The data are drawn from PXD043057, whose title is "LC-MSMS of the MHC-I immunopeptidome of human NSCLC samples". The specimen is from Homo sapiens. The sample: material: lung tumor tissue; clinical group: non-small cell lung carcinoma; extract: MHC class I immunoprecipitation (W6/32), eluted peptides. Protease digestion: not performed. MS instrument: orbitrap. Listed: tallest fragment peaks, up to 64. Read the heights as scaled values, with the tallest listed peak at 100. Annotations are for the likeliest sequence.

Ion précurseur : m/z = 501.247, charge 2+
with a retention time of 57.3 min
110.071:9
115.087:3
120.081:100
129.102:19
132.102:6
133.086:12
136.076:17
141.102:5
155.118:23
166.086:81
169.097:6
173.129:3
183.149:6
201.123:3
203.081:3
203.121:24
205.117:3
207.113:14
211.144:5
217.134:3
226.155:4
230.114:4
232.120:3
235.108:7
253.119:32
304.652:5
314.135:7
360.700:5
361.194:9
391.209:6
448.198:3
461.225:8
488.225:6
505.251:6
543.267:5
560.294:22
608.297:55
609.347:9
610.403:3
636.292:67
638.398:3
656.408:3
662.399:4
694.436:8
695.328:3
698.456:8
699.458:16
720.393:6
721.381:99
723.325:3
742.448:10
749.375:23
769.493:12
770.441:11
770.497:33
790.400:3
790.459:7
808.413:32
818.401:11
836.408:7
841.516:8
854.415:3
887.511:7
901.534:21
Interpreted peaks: y1 +F 166.086; y2 +S 253.119; y8 854.415; b2 +FS 235.108; b3 +R 391.209; b5 +GG 505.251; b6 +M 636.292; b7 +I 749.375; b8 +S 836.408; b5-NH3 488.225; b8-H2O 818.401; a2 207.113; a6 608.297; a7 721.381; a8 808.413; F immonium 120.081
Best candidate: FSRGGMISF, confident, 99%
Modifications: none
Molecular formula: C45H68N12O12S
Monoisotopic mass: 1000.4800 Da
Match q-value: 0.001
Taxon: Homo sapiens
Measured neutral mass: 1000.479 Da
Residues the ladder does not order: none